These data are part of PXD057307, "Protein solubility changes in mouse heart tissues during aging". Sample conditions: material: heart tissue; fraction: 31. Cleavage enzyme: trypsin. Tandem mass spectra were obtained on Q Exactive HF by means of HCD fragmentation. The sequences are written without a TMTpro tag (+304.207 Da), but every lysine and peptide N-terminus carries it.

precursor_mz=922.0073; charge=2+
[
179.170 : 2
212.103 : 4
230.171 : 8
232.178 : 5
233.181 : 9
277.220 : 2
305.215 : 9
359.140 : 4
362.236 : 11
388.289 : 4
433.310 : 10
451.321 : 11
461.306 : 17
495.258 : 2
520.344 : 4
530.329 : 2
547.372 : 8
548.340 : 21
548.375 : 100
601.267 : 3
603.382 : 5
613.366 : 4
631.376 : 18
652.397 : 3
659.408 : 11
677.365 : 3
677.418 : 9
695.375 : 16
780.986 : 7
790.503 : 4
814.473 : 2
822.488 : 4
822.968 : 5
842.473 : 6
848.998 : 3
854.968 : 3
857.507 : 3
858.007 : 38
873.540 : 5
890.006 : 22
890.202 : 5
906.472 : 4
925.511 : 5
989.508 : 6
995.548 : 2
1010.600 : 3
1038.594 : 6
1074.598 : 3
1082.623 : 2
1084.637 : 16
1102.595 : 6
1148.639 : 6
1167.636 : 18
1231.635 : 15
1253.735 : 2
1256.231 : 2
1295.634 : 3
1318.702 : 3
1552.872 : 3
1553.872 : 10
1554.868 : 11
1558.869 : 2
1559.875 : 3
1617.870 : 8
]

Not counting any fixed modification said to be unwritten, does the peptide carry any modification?
Yes, as follows: oxidation on M4 and oxidation on M7.

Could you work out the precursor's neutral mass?
1842.000 Da; that is (m/z − 1.00728) times 2.

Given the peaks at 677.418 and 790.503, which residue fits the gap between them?
Subtraction gives 113.085, which matches the residue mass of leucine or isoleucine (L/I) (113.084).

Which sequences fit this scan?
GVSM[Oxidation]PNM[Oxidation]LEPK (0.99)

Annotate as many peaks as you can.
212.103 is int(PN) | 305.215 is intact tag | 359.140 is int(M[Oxidation]PN) | 362.236 is b1 | 433.310 is a2 | 451.321 is y1 | 461.306 is b2 | 520.344 is a3 | 530.329 is b3-H2O | 548.340 is b3 | 548.375 is y2 | 601.267 is int(PNM[Oxidation]LE) | 631.376 is b4-CH4SO | 659.408 is y3-H2O | 677.365 is b4-H2O | 677.418 is y3 | 695.375 is b4 | 790.503 is y4 | 842.473 is b6-CH4SO | 873.540 is y5-CH4SO | 890.006 is parent-CH4SO²⁺ | 906.472 is b6 | 989.508 is b7-CH4SO | 1084.637 is y7-CH4SO | 1102.595 is b8-CH4SO | 1148.639 is y7 | 1231.635 is b9-CH4SO | 1295.634 is b9 | 1318.702 is y9-CH4SO

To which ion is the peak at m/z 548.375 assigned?
The ion observed at m/z 548.375 is y2. It represents the last 2 residues (PK), charge 1+.